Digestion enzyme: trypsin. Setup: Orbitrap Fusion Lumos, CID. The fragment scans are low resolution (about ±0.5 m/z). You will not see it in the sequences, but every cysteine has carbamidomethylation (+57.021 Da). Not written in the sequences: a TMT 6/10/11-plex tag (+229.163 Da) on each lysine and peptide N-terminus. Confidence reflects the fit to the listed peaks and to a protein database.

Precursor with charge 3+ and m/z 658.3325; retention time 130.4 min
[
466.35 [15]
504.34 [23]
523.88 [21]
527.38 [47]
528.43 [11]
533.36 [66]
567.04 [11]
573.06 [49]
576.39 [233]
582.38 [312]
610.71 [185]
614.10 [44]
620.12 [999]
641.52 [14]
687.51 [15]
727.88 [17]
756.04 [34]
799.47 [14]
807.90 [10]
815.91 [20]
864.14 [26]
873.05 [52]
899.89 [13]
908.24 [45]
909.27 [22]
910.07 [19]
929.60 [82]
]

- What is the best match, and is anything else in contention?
  EDREGDDLTLHSFLP
Estimated confidence: almost certain, 99%

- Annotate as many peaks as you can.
  - b7^2, 523.88
- b13-18^3, 576.39
- b13^3, 582.38
- b14^3, 620.12
- b11^2, 756.04
- b13-18^2, 864.14
- b13^2, 873.05
- b14^2, 929.60

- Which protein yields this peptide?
  P-selectin glycoprotein ligand 1 (SELPLG, Q14242), residues 398 to 412.

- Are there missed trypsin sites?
  Total missed: 1 (after R3).

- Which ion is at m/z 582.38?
  For m/z 582.38, the assignment is b13^3: the first 13 residues (EDREGDDLTLHSF), charge 3+.

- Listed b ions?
  b7, b11, b13 and b14.